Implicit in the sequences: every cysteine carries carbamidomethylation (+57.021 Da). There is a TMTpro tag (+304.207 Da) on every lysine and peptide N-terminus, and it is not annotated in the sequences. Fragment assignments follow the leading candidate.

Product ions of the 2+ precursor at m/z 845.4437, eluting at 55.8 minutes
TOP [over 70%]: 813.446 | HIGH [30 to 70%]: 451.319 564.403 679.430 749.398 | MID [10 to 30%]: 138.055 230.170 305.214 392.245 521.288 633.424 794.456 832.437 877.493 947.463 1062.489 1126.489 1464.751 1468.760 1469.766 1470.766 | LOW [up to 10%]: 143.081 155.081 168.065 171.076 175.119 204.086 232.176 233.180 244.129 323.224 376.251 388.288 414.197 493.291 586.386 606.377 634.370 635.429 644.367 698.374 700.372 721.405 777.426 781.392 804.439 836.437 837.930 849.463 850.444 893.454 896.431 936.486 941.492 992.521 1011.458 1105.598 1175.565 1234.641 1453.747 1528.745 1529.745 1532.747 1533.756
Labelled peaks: {"whole tag": 305.214, "b(1)": 392.245, "y(1)": 451.319, "a(2)": 493.291, "b(2)": 521.288, "y(2)": 564.403, "a(3)": 606.377, "b(3)": 634.370, "y(3)": 679.430, "a(4)": 721.405, "b(4)": 749.398, "y(4)-17": 777.426, "y(4)": 794.456, "precursor-64^2": 813.446, "b(5)-64": 832.437, "precursor-18^2": 836.437, "y(5)-64": 877.493, "b(5)": 896.431, "y(5)": 941.492, "b(6)-64": 947.463, "y(6)-64": 992.521, "b(6)": 1011.458, "b(7)-64": 1062.489, "y(7)-64": 1105.598, "b(7)": 1126.489, "b(8)-64": 1175.565, "y(8)-64": 1234.641}
Interpretation: SEIDM(+15.99)N(+0.98)DIK - 0.99
Modified residues: oxidation on M5 and deamidation on N6; Elemental formula: C59[13C]14H122N12[15N]4O26S; Monoisotopic mass: 1688.8788 Da; Explained intensity: 61%; From protein: Annexin A1 (ANXA1, P04083); Position in protein: 304-312; Organism: Homo sapiens; Neutral mass: 1688.873 Da

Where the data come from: The sample analysed here came from Homo sapiens. Cleaved with trypsin. The spectra come from Orbitrap Exploris 480, and fragmentation was by HCD.